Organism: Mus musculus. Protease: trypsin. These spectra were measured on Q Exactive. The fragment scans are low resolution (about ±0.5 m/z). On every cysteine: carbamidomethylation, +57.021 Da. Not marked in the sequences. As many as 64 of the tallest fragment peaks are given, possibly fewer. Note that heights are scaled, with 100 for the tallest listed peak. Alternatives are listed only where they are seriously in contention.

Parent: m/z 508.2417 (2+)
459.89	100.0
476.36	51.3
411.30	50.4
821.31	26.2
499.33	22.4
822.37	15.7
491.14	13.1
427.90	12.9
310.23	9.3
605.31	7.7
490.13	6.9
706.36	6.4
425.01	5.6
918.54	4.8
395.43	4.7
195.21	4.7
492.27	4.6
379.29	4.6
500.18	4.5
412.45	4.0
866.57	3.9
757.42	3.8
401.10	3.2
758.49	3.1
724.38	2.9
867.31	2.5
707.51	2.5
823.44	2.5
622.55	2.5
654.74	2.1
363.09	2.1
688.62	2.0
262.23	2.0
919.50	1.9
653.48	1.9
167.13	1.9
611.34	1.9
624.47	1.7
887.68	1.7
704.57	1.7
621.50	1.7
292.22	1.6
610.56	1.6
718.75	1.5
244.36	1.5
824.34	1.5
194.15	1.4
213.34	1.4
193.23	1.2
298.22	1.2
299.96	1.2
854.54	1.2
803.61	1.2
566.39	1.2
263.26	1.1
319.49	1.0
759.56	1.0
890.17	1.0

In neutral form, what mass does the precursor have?
The neutral mass is 1014.469 Da, from (m/z − 1.00728) × 2.

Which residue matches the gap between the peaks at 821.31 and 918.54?
With a residue mass of 97.05, proline (P) matches the gap of 97.23.

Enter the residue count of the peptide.
9 residues.

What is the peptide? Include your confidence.
PPPAEEM(ox)TK, almost certain, 99%

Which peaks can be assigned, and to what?
395.43 → y3 +M(ox)TK
724.38 → y6 +AEE
821.31 → y7 +P
411.30 → y7++
918.54 → y8 +P
459.89 → y8++
195.21 → b2 +PP
492.27 → b5 +PAE
706.36 → y6-H2O
499.33 → p-H2O++
707.51 → y6-H2O isotope
822.37 → y7 isotope
919.50 → y8 isotope